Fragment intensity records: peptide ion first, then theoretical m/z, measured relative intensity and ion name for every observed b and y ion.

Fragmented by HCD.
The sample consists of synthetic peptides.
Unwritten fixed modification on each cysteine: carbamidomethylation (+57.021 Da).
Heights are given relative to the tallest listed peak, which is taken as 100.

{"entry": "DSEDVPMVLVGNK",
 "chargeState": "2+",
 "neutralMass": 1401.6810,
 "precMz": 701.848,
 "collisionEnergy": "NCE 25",
 "peak_list": [[203.066, 4, "b2"], [318.177, 8, "y3"], [332.109, 6, "b3"], [417.246, 5, "y4"], [429.249, 5, "y8^2+"], [447.136, 31, "b4"], [530.330, 5, "y5"], [546.204, 16, "b5"], [629.398, 2, "y6"], [760.439, 2, "y7"], [857.491, 100, "y8"], [873.366, 1, "b8"], [956.560, 6, "y9"], [986.450, 1, "b9"], [1071.587, 10, "y10"], [1085.518, 1, "b10"], [1200.629, 2, "y11"]]}

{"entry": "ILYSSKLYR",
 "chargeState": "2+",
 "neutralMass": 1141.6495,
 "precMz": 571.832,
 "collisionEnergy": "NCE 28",
 "peak_list": [[175.119, 15, "y1"], [227.175, 28, "b2"], [338.182, 4, "y2"], [377.216, 7, "y6^2+"], [390.239, 3, "b3"], [451.266, 5, "y3"], [458.748, 56, "y7^2+"], [515.290, 43, "y8^2+"], [579.361, 5, "y4"], [666.393, 13, "y5"], [753.425, 37, "y6"], [916.489, 100, "y7"], [1029.573, 14, "y8"]]}

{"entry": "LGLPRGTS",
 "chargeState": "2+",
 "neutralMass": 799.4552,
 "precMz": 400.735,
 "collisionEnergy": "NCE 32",
 "peak_list": [[106.050, 3, "y1"], [171.113, 13, "b2"], [259.140, 5, "y5^2+"], [284.197, 1, "b3"], [420.220, 3, "y4"], [517.273, 100, "y5"], [630.357, 20, "y6"], [687.378, 91, "y7"]]}

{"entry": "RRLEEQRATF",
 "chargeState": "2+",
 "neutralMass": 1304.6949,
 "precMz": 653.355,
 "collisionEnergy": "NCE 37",
 "peak_list": [[166.086, 29, "y1"], [267.134, 37, "y2"], [313.210, 19, "b2"], [484.773, 38, "b7^2+"], [494.272, 16, "y4"], [555.336, 41, "b4"], [570.815, 19, "b9^2+"], [575.304, 87, "y9^2+"], [622.331, 100, "y5"], [684.379, 22, "b5"], [751.373, 52, "y6"], [880.416, 24, "y7"], [993.500, 75, "y8"]]}

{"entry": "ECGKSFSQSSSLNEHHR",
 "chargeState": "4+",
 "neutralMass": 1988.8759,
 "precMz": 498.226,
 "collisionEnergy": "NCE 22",
 "peak_list": [[175.119, 3, "y1"], [290.081, 3, "b2"], [312.178, 1, "y2"], [356.172, 5, "y9^3+"], [398.668, 1, "b7^2+"], [398.859, 7, "y10^3+"], [403.207, 3, "y6^2+"], [427.869, 8, "y11^3+"], [446.723, 13, "y7^2+"], [490.239, 40, "y8^2+"], [505.903, 3, "y13^3+"], [533.755, 100, "y9^2+"], [548.601, 3, "y14^3+"], [567.608, 44, "y15^3+"], [597.784, 19, "y10^2+"], [620.952, 5, "y16^3+"], [641.300, 11, "y11^2+"], [758.350, 3, "y13^2+"]]}

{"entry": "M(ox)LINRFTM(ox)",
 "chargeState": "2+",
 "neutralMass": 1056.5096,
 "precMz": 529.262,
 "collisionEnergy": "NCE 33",
 "peak_list": [[166.053, 30, "y1"], [261.127, 34, "b2"], [267.101, 18, "y2"], [322.681, 2, "b5^2+"], [374.211, 21, "b3"], [414.169, 3, "y3"], [488.254, 7, "b4"], [570.270, 12, "y4"], [644.355, 6, "b5"], [684.313, 77, "y5"], [791.423, 8, "b6"], [797.397, 100, "y6"], [892.471, 8, "b7"], [910.482, 17, "y7"]]}

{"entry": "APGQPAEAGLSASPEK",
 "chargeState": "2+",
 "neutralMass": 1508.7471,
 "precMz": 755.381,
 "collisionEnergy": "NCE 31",
 "peak_list": [[147.113, 7, "y1"], [169.097, 14, "b2"], [226.119, 7, "b3"], [354.177, 46, "b4"], [373.208, 18, "y3"], [451.230, 2, "b5"], [460.240, 8, "y4"], [531.277, 2, "y5"], [578.796, 10, "y12^2+"], [618.309, 10, "y6"], [651.310, 4, "b7"], [719.862, 17, "y15^2+"], [722.347, 2, "b8"], [731.393, 4, "y7"], [779.368, 2, "b9"], [788.415, 11, "y8"], [859.452, 9, "y9"], [892.452, 2, "b10"], [988.495, 8, "y10"], [1059.532, 8, "y11"], [1137.553, 2, "b13"], [1156.584, 100, "y12"], [1341.664, 8, "y14"]]}